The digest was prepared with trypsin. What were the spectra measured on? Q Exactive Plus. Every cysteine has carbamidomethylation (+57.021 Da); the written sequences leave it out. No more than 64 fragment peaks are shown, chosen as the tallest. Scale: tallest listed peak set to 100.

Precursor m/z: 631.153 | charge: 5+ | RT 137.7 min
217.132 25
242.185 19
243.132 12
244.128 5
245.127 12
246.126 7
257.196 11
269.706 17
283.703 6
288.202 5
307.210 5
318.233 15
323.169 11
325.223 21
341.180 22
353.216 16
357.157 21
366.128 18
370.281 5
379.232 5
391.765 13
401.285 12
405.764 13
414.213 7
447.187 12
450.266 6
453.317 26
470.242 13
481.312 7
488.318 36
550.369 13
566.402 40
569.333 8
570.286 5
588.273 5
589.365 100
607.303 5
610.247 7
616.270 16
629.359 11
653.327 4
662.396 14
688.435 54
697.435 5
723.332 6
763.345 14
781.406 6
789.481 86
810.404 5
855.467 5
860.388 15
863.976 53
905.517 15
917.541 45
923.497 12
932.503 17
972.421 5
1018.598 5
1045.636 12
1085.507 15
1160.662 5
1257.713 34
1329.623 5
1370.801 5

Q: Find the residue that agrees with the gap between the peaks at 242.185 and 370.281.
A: A difference of 128.096 is observed; it matches lysine (K), residue mass 128.095.

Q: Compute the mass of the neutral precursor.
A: Result 3150.729 Da; calc: (m/z − 1.00728) × 5.

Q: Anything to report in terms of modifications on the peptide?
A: Negative.

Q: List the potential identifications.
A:
1) LKKPVPFSDYIHPVCLPDKQTVTSLLR | 99%

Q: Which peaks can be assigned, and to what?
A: y2 at 288.202; y3 at 401.285; y4 at 488.318; y5 at 589.365; y6 at 688.435; y7 at 789.481; y8 at 917.541; y9 at 1045.636; y10 at 1160.662; y11 at 1257.713; y11²⁺ at 629.359; y12 at 1370.801; y15²⁺ at 863.976; y16²⁺ at 932.503; y20³⁺ at 781.406; b2 at 242.185; b3 at 370.281; b5 at 566.402; b5²⁺ at 283.703; b7²⁺ at 405.764; y8-H2O²⁺ at 450.266; y15-NH3²⁺ at 855.467; y16-H2O²⁺ at 923.497; internal PF-CO at 217.132; internal DK at 244.128; internal PF at 245.127; internal KK at 257.196; internal KPV at 325.223; internal PDK at 341.180; internal PVC at 357.157; internal SDY at 366.128; internal YIH at 414.213; internal PFSD at 447.187; internal KKPV at 453.317; internal PVCL at 470.242; internal PDKQT at 570.286; internal PFSDY at 610.247; internal PFSDYI at 723.332

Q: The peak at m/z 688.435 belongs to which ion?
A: m/z 688.435 is assigned as y6, that is, the last 6 residues (VTSLLR), charge 1+.